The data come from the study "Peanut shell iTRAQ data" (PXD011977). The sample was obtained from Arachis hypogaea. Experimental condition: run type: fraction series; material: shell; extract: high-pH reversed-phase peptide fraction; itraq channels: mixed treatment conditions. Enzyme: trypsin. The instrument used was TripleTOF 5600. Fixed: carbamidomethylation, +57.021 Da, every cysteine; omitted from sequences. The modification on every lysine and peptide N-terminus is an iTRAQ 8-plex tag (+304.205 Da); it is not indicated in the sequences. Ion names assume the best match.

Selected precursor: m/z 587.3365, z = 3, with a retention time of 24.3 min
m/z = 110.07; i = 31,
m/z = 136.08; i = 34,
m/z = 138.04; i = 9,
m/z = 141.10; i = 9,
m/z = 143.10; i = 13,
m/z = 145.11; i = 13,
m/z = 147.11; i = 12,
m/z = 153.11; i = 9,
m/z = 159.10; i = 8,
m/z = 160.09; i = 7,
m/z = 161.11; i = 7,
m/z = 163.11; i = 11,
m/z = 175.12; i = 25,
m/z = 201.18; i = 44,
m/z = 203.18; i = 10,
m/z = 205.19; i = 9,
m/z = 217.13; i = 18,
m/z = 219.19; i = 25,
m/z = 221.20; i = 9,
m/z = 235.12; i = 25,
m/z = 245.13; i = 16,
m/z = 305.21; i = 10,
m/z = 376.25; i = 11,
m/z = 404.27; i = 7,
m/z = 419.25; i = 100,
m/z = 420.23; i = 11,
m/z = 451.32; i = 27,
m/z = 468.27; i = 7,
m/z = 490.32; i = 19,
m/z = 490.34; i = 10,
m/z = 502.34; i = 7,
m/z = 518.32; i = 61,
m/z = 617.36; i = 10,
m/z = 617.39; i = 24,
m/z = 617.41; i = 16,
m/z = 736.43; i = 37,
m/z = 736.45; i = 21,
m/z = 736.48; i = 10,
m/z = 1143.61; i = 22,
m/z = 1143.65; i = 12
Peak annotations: 175.12 y1, 502.34 y4, 736.45 y6, 1143.65 y9, 419.25 b1, 518.32 b2, 617.39 b3, 490.34 a2, 217.13 internal PF-CO, 245.13 internal PF, 110.07 Imm-H, 136.08 Imm-Y
What it could be: {"NVVPFYPHTLIR": "99%"}
PTMs: only the fixed ones; Calculated mass: 1759.0088 Da; Cleavages seen: 6 of 11; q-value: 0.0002; Protein's organism: Arachis hypogaea; Order taken from the database: P4-Y6, P7-H8, T9-I11